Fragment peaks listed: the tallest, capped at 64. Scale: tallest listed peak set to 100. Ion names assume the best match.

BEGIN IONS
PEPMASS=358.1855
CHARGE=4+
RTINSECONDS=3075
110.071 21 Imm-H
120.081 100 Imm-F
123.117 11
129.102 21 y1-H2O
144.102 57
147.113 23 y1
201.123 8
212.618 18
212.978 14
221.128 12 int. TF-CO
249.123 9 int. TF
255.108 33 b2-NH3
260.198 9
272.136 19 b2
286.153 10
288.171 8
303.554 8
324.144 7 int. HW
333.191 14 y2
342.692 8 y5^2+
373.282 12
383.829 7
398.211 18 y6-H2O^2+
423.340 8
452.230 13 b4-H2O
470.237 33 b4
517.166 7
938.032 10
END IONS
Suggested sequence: DRPTFETLHWK - 99%
Chemical formula: C66H96N18O18; Matched intensity: 64%; Bonds covered: 5 of 10; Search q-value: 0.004; Organism: Bos taurus; Observed mass: 1428.713 Da; Order taken from the database: D1-R2, P3-T4, F5-E6, T7-H9

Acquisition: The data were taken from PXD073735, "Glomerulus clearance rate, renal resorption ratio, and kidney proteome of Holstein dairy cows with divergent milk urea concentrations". The sample derives from Bos taurus. The digestion used trypsin. Spectrometer: Q Exactive HF.